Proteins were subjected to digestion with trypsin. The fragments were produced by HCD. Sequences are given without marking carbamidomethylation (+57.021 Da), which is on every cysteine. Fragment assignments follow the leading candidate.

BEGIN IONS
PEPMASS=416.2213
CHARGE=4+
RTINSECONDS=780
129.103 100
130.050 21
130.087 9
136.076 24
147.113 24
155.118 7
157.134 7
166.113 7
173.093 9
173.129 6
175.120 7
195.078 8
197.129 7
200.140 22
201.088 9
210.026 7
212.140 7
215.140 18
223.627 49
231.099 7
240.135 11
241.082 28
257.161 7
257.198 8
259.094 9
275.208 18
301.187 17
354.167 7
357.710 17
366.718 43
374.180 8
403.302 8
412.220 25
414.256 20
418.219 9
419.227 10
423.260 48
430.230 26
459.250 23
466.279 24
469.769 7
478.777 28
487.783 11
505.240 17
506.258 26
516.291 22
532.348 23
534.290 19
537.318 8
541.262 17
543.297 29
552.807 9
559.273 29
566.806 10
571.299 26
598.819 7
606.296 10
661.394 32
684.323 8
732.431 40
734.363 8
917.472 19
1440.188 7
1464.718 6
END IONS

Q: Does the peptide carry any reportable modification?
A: Modifications to report: none.

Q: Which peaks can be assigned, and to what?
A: 147.113 y1+ +K; 275.208 y2+ +K; 403.302 y3+ +K; 532.348 y4+ +E; 661.394 y5+ +E; 732.431 y6+ +A; 366.718 y6++; 423.260 y7++ +L; 487.783 y8++ +E; 301.187 b3+ +KTA; 430.230 b4+ +E; 559.273 b5+ +E; 129.103 y1-H2O+; 130.087 y1-NH3+; 257.198 y2-H2O+; 357.710 y6-H2O++; 414.256 y7-H2O++; 478.777 y8-H2O++; 543.297 y9-H2O++; 212.140 b2-H2O+; 412.220 b4-H2O+; 541.262 b5-H2O+; 173.093 internal-TA; 201.088 internal-AE; 231.099 internal-EE-CO; 241.082 internal-EE-H2O; 259.094 internal-EE

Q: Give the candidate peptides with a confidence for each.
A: KTAEEEELAEEKKK
Chance of being right: 0.99

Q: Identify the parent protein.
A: Nucleolar protein 8 (NOL8, Q76FK4), residues 901 to 914.

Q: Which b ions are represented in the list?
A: b3, b4 and b5.